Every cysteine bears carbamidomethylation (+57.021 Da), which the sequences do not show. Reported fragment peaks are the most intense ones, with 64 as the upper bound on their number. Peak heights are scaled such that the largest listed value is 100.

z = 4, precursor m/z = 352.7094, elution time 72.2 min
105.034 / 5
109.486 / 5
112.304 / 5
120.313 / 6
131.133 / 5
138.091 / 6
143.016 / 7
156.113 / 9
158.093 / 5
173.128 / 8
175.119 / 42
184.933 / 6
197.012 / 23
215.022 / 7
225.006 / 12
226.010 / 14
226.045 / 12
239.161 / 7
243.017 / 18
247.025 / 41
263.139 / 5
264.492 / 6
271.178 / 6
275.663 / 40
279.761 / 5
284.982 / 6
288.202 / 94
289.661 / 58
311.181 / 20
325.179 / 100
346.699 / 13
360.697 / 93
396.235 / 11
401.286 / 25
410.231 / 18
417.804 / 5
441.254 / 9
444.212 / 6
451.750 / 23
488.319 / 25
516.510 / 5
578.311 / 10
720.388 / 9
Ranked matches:
- GRGIGHAAVTSILR	99%
Mods: none
Chemical formula: C60H106N22O17
Monoisotopic mass: 1406.8106 Da
Precursor error: -1.5 ppm
Explained intensity: 62%
Cleavages seen: 9 of 13
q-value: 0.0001
Precursor neutral mass: 1406.808 Da
Peak annotations: 325.179 is b7++, 288.202 is y2, 360.697 is b8++, 289.661 is b6++, 175.119 is y1, 401.286 is y3, 488.319 is y4, 451.750 is b10-H2O++, 410.231 is b9++, 578.311 is b6, 720.388 is b8, 441.254 is b5, 271.178 is y2-NH3, 158.093 is y1-NH3

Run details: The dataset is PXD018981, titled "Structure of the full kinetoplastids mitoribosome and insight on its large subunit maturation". The study's record names Leishmania tarentolae and Trypanosoma cruzi cruzi. Enzymatic digestion was performed using trypsin. Mass spectrometer used: Q Exactive.